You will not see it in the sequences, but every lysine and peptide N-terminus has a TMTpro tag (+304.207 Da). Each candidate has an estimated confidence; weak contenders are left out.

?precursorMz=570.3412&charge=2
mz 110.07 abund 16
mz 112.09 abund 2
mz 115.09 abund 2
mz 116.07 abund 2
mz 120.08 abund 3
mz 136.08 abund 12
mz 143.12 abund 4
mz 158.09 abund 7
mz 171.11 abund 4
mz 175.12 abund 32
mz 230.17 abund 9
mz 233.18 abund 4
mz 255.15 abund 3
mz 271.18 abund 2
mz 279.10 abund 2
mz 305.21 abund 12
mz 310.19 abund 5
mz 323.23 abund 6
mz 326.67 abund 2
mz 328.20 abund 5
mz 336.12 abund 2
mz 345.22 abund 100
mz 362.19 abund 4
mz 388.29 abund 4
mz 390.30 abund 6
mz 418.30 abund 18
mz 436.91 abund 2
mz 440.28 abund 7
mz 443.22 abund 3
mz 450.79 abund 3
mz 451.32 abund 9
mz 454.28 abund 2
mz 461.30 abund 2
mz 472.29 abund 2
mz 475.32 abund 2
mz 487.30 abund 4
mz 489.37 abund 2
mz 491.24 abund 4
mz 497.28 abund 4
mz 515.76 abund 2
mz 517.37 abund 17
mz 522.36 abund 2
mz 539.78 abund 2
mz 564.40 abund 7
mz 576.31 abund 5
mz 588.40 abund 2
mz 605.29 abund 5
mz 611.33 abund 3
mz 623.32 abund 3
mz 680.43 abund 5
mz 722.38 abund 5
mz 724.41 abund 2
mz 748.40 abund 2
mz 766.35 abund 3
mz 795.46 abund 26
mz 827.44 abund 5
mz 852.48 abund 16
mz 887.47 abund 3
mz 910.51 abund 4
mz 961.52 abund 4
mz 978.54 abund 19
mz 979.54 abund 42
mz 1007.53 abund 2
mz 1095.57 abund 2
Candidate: LVYDGIR
Confidence: 99%
Modified residues: only the fixed ones
Molecular formula: C46[13C]7H87N11[15N]2O14
Monoisotopic mass: 1138.6671 Da
Error: +0.7 ppm
Bond coverage: 6 of 6
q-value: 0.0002
From protein: Catenin alpha-1 (Ctnna1, P26231)
Location: 617-623
Protein's organism: Mus musculus
Order not fixed by the main ion series: none
Annotation:
- y1 +R, 175.12
- y3 +GI, 345.22
- y5 +YD, 623.32
- y6 +V, 722.38
- b1 +L, 418.30
- b2 +V, 517.37
- b3 +Y, 680.43
- b4 +D, 795.46
- b5 +G, 852.48
- y1-NH3, 158.09
- y2-NH3, 271.18
- y3-NH3, 328.20
- y4-NH3, 443.22
- a1, 390.30
- a2, 489.37
- GI-CO internal, 143.12
- GI internal, 171.11
- YD internal, 279.10
- YDG internal, 336.12
- Imm-R-NH3, 112.09
- Imm-Y, 136.08
- whole tag, 305.21

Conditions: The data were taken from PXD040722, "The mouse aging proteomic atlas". Species: Mus musculus. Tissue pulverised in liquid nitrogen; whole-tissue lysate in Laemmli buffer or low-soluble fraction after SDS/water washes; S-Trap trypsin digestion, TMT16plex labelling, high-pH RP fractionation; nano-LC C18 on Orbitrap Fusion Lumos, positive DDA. Cleavage enzyme: trypsin. Instrument = Orbitrap Fusion Lumos.